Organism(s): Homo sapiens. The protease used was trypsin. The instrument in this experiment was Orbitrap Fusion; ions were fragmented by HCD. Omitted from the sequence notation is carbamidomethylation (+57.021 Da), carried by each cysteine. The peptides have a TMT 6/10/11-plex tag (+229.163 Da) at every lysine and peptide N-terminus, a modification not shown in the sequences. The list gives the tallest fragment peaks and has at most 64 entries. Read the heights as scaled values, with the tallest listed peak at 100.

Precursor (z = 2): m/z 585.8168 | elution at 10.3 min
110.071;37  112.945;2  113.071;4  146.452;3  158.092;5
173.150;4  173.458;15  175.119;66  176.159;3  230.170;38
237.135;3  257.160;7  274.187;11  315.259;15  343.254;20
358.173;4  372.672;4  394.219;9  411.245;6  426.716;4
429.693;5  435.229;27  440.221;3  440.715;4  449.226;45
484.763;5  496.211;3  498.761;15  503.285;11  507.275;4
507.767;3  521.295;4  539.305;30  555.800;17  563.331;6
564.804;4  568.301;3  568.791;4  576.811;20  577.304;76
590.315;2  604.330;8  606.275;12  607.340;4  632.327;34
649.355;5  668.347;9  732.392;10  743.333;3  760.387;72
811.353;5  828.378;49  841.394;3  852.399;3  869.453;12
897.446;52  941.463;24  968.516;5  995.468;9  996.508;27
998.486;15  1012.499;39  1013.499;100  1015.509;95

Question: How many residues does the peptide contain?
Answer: Peptide length = 7 residues.

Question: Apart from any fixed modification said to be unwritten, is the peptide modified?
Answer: No, nothing to report.

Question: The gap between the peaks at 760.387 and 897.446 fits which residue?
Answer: Observed difference: 137.059. Matching residue: histidine (H). Residue mass: 137.059.

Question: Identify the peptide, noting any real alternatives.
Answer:
  ICEQHVR - 99%

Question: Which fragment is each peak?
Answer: Imm-H (110.071), y1-NH3 (158.092), y1 (175.119), cleaved tag (230.170), int(HV) (237.135), y2-NH3 (257.160), y2 (274.187), a1 (315.259), b1 (343.254), y3-NH3 (394.219), y3 (411.245), b5-H2O++ (440.221), b5-NH3++ (440.715), b5++ (449.226), b6++ (498.761), b2 (503.285), y4-H2O (521.295), y4 (539.305), precursor-H2O++ (576.811), precursor-NH3++ (577.304), a3 (604.330), b3 (632.327), y5 (668.347), a4 (732.392), b4 (760.387), y6-NH3 (811.353), y6 (828.378), a5 (869.453), b5 (897.446), a6 (968.516), b6 (996.508)

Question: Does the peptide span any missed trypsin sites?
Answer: No.

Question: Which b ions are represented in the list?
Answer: b1, b2, b3, b4, b5 and b6.

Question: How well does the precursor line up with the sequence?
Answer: The expected m/z is 585.8162, making the error +1.1 ppm.

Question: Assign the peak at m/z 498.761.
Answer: The peak at m/z 498.761 is b6++: the first 6 residues (ICEQHV), charge 2+.